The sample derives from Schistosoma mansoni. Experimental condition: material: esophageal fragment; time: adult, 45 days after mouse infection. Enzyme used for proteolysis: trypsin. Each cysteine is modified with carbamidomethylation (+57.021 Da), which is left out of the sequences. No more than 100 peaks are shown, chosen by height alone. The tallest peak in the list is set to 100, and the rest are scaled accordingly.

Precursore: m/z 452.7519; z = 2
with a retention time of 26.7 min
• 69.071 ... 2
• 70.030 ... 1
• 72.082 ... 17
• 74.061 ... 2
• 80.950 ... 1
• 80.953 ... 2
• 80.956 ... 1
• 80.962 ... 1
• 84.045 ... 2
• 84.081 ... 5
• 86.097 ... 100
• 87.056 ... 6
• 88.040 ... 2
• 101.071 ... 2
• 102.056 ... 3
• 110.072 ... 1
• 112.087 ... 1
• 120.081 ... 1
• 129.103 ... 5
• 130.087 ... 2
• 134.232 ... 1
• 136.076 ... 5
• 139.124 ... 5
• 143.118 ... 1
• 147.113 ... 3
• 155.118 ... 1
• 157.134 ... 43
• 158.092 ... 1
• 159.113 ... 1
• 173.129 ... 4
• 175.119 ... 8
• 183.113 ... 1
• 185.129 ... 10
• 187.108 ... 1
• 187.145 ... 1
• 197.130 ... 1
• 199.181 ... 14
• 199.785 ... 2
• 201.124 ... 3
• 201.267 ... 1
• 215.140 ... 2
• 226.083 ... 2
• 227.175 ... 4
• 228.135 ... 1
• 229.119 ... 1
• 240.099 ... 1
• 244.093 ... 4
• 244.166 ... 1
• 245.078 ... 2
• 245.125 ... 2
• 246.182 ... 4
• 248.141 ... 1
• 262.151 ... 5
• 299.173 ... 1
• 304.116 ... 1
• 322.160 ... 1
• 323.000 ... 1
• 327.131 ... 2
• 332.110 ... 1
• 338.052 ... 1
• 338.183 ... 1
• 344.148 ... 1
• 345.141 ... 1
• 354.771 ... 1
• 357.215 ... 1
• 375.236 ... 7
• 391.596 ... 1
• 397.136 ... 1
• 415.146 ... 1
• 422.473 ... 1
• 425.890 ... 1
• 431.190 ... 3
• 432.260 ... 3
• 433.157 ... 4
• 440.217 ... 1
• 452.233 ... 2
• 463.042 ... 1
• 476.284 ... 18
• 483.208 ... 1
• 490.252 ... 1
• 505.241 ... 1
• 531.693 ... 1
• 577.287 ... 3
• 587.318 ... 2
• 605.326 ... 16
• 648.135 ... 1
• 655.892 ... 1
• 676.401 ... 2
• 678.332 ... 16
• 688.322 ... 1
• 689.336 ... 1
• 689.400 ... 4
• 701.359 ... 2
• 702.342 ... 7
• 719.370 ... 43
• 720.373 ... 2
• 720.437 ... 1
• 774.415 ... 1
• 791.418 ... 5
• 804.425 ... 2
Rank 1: ALNETLSR with an M+1 precursor
Match probability: 90%
Share of listed intensity explained: 66%; Neutral mass: 903.489 Da (M+1 peak)
Annotated peaks: y1 (175.119); y2 (262.151); y3 (375.236); y4 (476.284); y5 (605.326); y6 (719.370); b2 (185.129); b3 (299.173); y1-NH3 (158.092); y2-NH3 (245.125); y5-H2O (587.318); y6-H2O (701.359); y6-NH3 (702.342); a2 (157.134); int. LS-CO (173.129); int. LS-H2O (183.113); int. TL-CO (187.145); int. TL-H2O (197.130); int. LS (201.124); int. TL (215.140); int. NE-H2O (226.083); int. LN (228.135); int. NE (244.093); int. NET-H2O (327.131); int. NET (345.141); immonium T (74.061); immonium E-H2O (84.045); immonium L/I (86.097); immonium N (87.056); immonium E (102.056); immonium R-NH3 (112.087); y6 13C (720.373)
Likely co-fragmented peptide: ILTSDEVK, charge 2, m/z 452.75; its peaks: y1 (147.113); b2 (227.175); y2 (246.182); y4 (490.252); y5 (577.287); y6 (678.332); y7 (791.418)